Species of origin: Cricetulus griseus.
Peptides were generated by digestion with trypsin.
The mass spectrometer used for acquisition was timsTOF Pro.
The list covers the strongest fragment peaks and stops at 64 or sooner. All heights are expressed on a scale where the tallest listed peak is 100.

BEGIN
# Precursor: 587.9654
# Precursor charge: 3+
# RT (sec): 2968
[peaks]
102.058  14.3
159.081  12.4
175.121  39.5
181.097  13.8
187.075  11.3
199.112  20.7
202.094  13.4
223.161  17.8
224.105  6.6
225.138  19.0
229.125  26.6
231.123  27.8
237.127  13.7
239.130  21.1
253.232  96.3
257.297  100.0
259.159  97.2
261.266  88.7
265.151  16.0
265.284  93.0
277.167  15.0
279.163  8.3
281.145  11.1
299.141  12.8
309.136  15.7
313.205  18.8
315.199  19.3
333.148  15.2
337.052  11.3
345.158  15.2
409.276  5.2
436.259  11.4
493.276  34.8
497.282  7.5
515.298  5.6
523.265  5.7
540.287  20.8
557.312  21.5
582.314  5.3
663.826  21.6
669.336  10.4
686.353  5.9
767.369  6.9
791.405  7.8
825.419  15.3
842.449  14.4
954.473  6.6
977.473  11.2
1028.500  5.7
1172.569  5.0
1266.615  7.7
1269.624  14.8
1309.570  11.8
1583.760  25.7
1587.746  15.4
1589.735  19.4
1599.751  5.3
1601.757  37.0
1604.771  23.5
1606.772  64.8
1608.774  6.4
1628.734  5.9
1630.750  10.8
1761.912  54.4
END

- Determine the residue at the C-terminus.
  Arginine [R].

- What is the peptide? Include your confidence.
  [TMTpro]-MGPSGGEGVEPERR (99%)

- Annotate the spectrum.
  175.121 is y1+, 557.312 is y4+, 279.163 is y4++, 686.353 is y5+, 842.449 is y7+, 1028.500 is y9+, 1172.569 is y11+, 1269.624 is y12+, 663.826 is y13++, 436.259 is b1+, 493.276 is b2+, 791.405 is b6+, 977.473 is b8+, 1587.746 is b13+, 540.287 is y4-NH3+, 669.336 is y5-NH3+, 825.419 is y7-NH3+, 954.473 is y8-NH3+

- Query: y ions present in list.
  y1, y4, y5, y7, y9, y11, y12 and y13.

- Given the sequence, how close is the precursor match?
  theoretical_mz=587.9673; error=-3.2 ppm.

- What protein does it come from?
  LIM and SH3 domain protein 1 (Lasp1, A0A3L7HCL7), residues 131 to 144; number of other genes with the same peptide: 1.